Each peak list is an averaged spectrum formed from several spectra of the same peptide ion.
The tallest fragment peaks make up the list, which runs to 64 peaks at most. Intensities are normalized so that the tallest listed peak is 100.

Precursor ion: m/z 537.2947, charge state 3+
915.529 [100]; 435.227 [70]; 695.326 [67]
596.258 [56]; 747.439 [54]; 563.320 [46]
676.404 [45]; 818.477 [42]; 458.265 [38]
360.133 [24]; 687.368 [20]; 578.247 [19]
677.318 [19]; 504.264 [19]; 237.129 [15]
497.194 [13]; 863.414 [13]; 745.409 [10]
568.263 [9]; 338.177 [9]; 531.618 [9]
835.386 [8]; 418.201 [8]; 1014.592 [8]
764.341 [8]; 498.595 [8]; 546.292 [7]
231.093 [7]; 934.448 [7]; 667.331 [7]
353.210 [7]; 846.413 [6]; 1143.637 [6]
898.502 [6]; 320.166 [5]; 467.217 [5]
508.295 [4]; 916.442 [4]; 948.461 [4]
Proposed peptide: VHTEEVPAALKPYR - 0.98
Formula: C73H116N20O21 | Monoisotopic mass: 1608.8624 Da | Matched intensity: 94% | Backbone bonds with an ion: 11 of 13 | Stretches of unproven order: P12-R14
Fragment annotation: y8 at 915.529; y3 at 435.227; b6 at 695.326; b5 at 596.258; y6 at 747.439; y4 at 563.320; y5 at 676.404; y7 at 818.477; y8^2+ at 458.265; internal-TEE at 360.133; y12^2+ at 687.368; b5-H2O at 578.247; b6-H2O at 677.318; y13^3+ at 504.264; b2 at 237.129; internal-HTEE at 497.194; b8 at 863.414; a5 at 568.263; b3 at 338.177; prec-NH3^3+ at 531.618; y3-NH3 at 418.201; y9 at 1014.592; y4-NH3 at 546.292; internal-TE at 231.093; b9 at 934.448; a6 at 667.331; internal-PAAL at 353.210; y10 at 1143.637; y8-NH3 at 898.502; b3-H2O at 320.166; b4 at 467.217; b9-H2O at 916.442

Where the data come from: The sample comes from Zea mays. Fragmentation was carried out by CID.